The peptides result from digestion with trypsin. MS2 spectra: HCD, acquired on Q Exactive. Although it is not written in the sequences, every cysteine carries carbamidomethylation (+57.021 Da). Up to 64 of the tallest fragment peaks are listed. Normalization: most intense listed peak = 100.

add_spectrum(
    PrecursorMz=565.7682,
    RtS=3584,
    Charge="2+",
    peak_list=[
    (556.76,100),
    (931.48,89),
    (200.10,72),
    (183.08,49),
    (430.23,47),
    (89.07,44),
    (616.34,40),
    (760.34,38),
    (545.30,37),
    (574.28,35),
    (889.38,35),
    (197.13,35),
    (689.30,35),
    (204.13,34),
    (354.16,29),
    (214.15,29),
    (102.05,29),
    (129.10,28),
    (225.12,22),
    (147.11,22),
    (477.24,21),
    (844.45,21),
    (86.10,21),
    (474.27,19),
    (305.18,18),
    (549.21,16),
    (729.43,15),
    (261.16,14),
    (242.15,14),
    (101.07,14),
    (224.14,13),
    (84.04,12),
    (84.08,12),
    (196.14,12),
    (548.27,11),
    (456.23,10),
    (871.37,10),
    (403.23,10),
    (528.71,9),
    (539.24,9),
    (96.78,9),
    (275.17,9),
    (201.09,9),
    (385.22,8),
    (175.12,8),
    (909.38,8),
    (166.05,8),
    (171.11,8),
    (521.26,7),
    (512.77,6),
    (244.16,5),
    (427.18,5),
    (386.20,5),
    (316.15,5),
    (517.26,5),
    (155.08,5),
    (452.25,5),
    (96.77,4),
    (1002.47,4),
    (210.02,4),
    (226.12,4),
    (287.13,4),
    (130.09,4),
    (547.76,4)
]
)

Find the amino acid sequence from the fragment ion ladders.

The precursor at m/z 565.7682, charge 2+, has a neutral mass of 1129.522 Da.

Stepping through the y ions from the C-terminus, beginning from water plus a proton (19.018):
y1 147.11: +128.09 = K
y2 204.13: +57.02 = G
y4 430.23: +226.10 = a gap that may be E + P (this step gives no order)
y5 517.26: +87.03 = S
y6 574.28: +57.02 = G
y7 689.30: +115.02 = D
y8 760.34: +71.04 = A
y9 889.38: +129.04 = E
y10 1002.47: +113.09 = L/I
MH+ exceeds the last y ion by 128.06, corresponding to Q

From these steps alone: QLEADGS[226.10]GK. L is written for L/I.

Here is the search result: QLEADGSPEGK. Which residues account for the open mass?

226.10 = PE (calculated 226.095)
Whole peptide: calculated 1129.525 Da, measured 1129.522.

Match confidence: very high
Interpreted peaks: 147.11: y(1) | 204.13: y(2) | 430.23: y(4) | 517.26: y(5) | 574.28: y(6) | 689.30: y(7) | 760.34: y(8) | 889.38: y(9) | 1002.47: y(10) | 242.15: b(2) | 129.10: y(1)-H2O | 130.09: y(1)-NH3 | 316.15: y(3)-NH3 | 871.37: y(9)-H2O | 224.14: b(2)-H2O | 225.12: b(2)-NH3 | 354.16: b(3)-NH3 | 539.24: b(5)-H2O | 909.38: b(9)-H2O | 101.07: a(1) | 214.15: a(2) | 556.76: precursor-H2O++ | 183.08: internal EA-H2O | 201.09: internal EA | 84.04: imm E-H2O | 84.08: imm K-NH3 | 86.10: imm L/I | 102.05: imm E
Apparently also in the isolation window: AQSDLAAAQQK (2+, m/z 565.79): 200.10: b(2) | 275.17: y(2) | 287.13: b(3) | 403.23: y(3) | 474.27: y(4) | 545.30: y(5) | 616.34: y(6) | 844.45: y(8) | 931.48: y(9)